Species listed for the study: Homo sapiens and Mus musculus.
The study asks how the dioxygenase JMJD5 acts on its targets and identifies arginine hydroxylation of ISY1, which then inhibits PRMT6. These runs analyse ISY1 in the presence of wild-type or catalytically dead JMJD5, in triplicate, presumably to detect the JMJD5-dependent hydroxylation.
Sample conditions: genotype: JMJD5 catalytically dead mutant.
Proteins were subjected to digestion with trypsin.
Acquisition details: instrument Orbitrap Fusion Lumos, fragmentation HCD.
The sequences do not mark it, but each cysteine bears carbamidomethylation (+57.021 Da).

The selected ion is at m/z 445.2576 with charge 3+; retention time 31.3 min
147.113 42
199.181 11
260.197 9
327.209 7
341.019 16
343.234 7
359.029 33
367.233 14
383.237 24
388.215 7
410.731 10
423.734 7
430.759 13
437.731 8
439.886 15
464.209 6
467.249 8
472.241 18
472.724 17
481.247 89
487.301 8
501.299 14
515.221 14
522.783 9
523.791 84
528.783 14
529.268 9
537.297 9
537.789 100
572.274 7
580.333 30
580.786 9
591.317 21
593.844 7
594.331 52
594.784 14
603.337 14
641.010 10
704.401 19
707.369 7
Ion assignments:
147.113: y1
260.197: y2
383.237: y9+++
437.731: b7++
472.241: b8-H2O++
481.247: b8++
487.301: y8-H2O++
528.783: b9-H2O++
537.789: b9++
594.331: b10++
Leading candidate: ADRREFVSLLK [90%]
PTMs: none
Calculated mass: 1332.7514 Da
Share of listed intensity explained: 45%
Cleavages seen: 5 of 10
Protein: Homeodomain-interacting protein kinase 3 (HIPK3, Q9H422)
Protein's organism: Homo sapiens
Measured neutral mass: 1332.751 Da